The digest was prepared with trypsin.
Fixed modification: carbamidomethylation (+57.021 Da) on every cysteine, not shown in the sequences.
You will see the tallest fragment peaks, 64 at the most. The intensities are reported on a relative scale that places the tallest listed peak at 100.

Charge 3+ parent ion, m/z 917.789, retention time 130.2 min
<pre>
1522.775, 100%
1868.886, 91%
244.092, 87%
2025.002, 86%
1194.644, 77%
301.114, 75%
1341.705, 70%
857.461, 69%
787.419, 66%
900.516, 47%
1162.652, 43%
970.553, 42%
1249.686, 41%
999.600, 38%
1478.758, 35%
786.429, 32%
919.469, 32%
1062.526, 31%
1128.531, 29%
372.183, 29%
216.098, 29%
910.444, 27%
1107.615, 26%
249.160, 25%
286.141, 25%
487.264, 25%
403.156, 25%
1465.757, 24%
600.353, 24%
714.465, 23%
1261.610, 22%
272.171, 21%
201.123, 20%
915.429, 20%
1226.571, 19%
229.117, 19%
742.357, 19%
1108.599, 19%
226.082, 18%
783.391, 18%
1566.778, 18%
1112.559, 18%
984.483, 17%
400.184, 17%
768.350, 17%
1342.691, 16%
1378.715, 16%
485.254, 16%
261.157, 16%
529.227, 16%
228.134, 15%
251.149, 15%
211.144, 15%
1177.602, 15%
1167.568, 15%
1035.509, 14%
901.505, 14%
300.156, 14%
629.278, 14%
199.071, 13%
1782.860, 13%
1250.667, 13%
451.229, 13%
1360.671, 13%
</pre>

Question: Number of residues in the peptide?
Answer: Its length is 25 residues.

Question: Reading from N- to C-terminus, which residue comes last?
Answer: Arginine, i.e. R.

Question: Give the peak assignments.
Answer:
272.171,y2
487.264,y4
600.353,y5
786.429,y6
857.461,y7
970.553,y8
1107.615,y9
1194.644,y10
1341.705,y11
1478.758,y12
783.391,y13^2+
1868.886,y16
984.483,y17^2+
2025.002,y18
1062.526,y19^2+
244.092,b2
301.114,b3
400.184,b4
529.227,b5
1177.602,y10-NH3
1167.568,y21-H2O^2+
226.082,b2-H2O
216.098,a2
201.123,VE-CO internal
228.134,IN internal
229.117,VE internal
251.149,HL internal
286.141,EGV internal

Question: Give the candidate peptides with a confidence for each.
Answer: NEGVEVVGVSTDSHFSHLAWINTPR
Chance of being right: 0.99
Alternative assignments: nothing close